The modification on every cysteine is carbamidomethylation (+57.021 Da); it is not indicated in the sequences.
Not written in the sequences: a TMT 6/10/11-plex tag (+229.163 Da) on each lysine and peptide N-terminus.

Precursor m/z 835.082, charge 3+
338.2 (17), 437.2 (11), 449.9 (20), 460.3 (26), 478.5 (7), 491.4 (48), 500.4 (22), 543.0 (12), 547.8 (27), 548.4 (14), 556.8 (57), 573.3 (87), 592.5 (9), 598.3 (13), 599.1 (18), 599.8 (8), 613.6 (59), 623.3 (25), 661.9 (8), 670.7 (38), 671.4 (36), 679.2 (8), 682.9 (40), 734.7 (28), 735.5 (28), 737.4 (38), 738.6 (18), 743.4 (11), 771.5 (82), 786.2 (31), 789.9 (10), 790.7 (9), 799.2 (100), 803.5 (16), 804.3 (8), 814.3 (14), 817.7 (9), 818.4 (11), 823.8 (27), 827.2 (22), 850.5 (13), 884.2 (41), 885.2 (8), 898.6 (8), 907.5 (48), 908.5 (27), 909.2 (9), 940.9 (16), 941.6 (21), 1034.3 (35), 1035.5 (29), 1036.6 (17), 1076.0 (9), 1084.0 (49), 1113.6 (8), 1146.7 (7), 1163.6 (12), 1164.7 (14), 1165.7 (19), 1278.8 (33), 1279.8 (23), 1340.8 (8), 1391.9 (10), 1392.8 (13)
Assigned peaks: 338.2: y2 +YR; 437.2: y3 +V; 623.3: y4 +W; 737.4: y5 +N; 850.5: y6 +I; 907.5: y7 +G; 1163.6: y9 +QQ; 1278.8: y10 +D; 803.5: y13²⁺ +TLI; 598.3: b3 +CAH; 449.9: b6²⁺ +GQD; 500.4: b7²⁺ +T; 556.8: b8²⁺ +L; 613.6: b9²⁺ +I; 670.7: b10²⁺ +D; 734.7: b11²⁺ +Q; 799.2: b12²⁺ +Q; 884.2: b14²⁺ +GI; 940.9: b15²⁺ +N; 1034.3: b16²⁺ +W; 1084.0: b17²⁺ +V; 1146.7: y9-NH3; 661.9: b10-H2O²⁺; 789.9: b12-H2O²⁺; 818.4: b13-H2O²⁺; 908.5: y7 isotope; 1279.8: y10 isotope
Sequences that fit:
1) CAHGQDTLIDQQGINWVYR | 99%
Calculated monoisotopic mass: 2502.2277 Da; Explained intensity: 50%; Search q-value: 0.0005; Protein match: 26S proteasome non-ATPase regulatory subunit 2 (PAPYR_8540, A0ABQ8UAF9); Position in protein: 178-196; Peptide ends: one end was not made by the enzyme; Order not fixed by the main ion series: C1-H3, G4-D6, Y18-R19

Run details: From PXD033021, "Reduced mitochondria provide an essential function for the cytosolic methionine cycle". Sampled organism(s): Paratrimastix pyriformis. Recorded for this sample: material: cells; tmt channels: differential centrifugation subcellular fractions (LOPIT). The digestion used trypsin. Instrument = Orbitrap Fusion; fragmentation = CID. MS2 resolution: low (0.5 m/z tolerance).